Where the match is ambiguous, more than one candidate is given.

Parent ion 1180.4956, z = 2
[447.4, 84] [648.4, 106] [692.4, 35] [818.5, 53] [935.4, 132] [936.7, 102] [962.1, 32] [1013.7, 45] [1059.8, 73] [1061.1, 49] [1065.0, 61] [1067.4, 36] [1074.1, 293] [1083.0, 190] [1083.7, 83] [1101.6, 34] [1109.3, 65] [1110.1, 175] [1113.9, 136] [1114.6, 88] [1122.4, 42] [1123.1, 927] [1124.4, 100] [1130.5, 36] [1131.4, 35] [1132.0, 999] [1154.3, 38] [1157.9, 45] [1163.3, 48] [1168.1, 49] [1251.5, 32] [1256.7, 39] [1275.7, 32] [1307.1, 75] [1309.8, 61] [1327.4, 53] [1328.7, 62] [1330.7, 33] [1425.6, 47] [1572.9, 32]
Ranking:
  [+229.1629]-ESSDS[+79.9663]TNTT[+79.9663]IEDEDAK[+229.1629]	25%
  [+229.1629]-ESSDS[+79.9663]TNT[+79.9663]TIEDEDAK[+229.1629]	20%
  [+229.1629]-ESSDST[+79.9663]NTT[+79.9663]IEDEDAK[+229.1629]	15%
  [+229.1629]-ESSDST[+79.9663]NT[+79.9663]TIEDEDAK[+229.1629]	10%
  anything else	30%
Too few site-determining ions to place the modification firmly.
Neutral mass: 2358.977 Da
Ions assigned (first sequence): 447.4 y(2), 648.4 b(4), 818.5 b(6)-H3PO4, 935.4 y(6), 1114.6 b(8)-NH3, 1327.4 b(10)-H3PO4, 1330.7 y(9), 1425.6 b(10)

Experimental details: Organism(s): Mus musculus. Conditions of this sample: material: striatum; treatment: L-DOPA; extract: phosphopeptide enrichment (Fe-NTA). Proteins were proteolysed with trypsin. Acquisition: CID on Orbitrap Fusion. MS2 resolution: low (0.5 m/z tolerance).